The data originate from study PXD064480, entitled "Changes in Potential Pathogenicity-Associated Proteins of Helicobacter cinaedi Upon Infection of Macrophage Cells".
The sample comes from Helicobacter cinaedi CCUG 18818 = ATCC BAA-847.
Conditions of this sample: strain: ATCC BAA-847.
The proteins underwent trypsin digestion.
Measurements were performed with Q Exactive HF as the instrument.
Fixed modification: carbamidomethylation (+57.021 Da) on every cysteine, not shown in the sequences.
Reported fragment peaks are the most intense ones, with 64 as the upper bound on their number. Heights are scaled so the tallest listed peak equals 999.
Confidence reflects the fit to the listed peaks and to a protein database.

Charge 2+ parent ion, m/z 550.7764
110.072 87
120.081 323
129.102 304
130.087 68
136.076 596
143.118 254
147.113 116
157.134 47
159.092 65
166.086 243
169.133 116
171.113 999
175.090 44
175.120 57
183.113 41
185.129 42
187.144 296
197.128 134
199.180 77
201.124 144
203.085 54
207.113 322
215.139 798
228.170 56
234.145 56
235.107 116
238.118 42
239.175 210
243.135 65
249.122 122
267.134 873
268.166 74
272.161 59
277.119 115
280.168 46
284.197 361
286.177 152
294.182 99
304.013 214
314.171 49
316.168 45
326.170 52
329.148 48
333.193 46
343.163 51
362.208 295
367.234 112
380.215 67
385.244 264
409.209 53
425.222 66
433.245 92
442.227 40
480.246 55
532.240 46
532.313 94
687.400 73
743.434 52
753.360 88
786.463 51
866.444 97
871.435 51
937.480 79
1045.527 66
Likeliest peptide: YALDNVMFK, probability 0.99
Modified residues: none | Molecular formula: C51H77N11O14S | Theoretical neutral mass: 1099.5372 Da | Precursor error: +0.9 ppm | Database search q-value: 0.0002 | Precursor neutral mass: 1099.538 Da | Order not shown by the fragments: D4-V6
Ion assignments: {"147.113": "y1", "294.182": "y2", "425.222": "y3", "753.360": "y6", "866.444": "y7", "937.480": "y8", "235.107": "b2", "129.102": "y1-18", "130.087": "y1-17", "207.113": "a2", "120.081": "imm. F", "136.076": "imm. Y"}